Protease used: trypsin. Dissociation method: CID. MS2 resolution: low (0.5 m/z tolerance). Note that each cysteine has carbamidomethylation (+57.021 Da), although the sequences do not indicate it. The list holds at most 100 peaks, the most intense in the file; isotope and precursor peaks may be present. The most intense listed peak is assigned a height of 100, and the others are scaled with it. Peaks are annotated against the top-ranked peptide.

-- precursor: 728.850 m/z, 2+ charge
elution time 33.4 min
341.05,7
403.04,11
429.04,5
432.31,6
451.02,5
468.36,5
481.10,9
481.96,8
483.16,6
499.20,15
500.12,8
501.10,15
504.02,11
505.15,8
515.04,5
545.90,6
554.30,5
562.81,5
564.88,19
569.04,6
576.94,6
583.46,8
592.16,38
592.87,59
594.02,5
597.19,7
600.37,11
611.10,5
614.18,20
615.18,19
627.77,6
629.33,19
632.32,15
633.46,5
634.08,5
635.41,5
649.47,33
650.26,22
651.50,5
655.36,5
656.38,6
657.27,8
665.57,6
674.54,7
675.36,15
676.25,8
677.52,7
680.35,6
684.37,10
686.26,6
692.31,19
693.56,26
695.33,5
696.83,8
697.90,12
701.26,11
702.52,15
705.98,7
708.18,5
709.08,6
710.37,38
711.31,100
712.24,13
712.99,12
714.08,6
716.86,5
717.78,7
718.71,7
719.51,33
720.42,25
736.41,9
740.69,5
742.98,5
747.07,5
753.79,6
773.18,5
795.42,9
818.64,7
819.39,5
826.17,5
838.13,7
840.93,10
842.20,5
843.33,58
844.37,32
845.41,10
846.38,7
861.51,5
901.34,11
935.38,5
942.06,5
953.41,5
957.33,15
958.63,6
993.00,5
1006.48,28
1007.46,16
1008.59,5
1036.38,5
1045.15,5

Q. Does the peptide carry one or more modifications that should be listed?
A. No.

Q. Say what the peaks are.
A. 403.04 -> y(3), 504.02 -> y(4), 592.16 -> y(10)^2, 597.19 -> b(6)-17, 614.18 -> b(6), 711.31 -> b(7), 712.24 -> b(7) 13C, 719.51 -> parent-18^2, 843.33 -> y(7), 844.37 -> y(7) 13C, 935.38 -> b(9)-18, 953.41 -> b(9), 957.33 -> y(8), 1036.38 -> b(10)-18

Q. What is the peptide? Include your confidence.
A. GTDPENPELTVER, probability 0.99

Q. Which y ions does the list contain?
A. y3, y4, y7, y8 and y10.

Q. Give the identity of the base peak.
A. Peak at m/z 711.31, assigned b(7): the first 7 residues (GTDPENP), charge 1+.